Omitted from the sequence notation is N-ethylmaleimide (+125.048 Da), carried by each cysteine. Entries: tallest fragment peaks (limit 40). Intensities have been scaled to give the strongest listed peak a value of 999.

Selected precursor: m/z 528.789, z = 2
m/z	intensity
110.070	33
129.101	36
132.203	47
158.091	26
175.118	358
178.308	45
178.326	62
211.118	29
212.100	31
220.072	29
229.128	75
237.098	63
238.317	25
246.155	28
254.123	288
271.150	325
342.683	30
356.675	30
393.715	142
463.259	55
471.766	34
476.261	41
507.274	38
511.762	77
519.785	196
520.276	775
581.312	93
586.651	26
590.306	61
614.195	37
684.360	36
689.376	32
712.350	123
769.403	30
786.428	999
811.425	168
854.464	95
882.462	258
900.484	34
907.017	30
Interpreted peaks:
- 175.118: y1
- 246.155: y2
- 476.261: y4
- 590.306: y5
- 689.376: y6
- 786.428: y7
- 393.715: y7^2
- 471.766: y8^2
- 271.150: b2
- 581.312: b5
- 712.350: b6
- 356.675: b6^2
- 811.425: b7
- 882.462: b8
- 158.091: y1-NH3
- 229.128: y2-NH3
- 769.403: y7-NH3
- 463.259: y8-NH3^2
- 254.123: b2-NH3
- 684.360: a6
- 854.464: a8
- 519.785: precursor-H2O^2
- 520.276: precursor-NH3^2
Possible peptides:
1. NRPVNMVAR (0.99)
Mods: none; Theoretical neutral mass: 1055.5658 Da; Bond coverage: 8 of 8; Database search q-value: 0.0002; Termini: one end was not made by the enzyme; Order not shown by the fragments: none

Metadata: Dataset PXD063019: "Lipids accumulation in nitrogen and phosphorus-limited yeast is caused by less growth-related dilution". Species in the dataset: Yarrowia lipolytica and Rhodotorula toruloides. Recorded for this sample: strain: IFO0880; material: cells; method: label-free data-dependent acquisition, Orbitrap Fusion Lumos. For digestion, trypsin was used. Method used for fragmentation: HCD.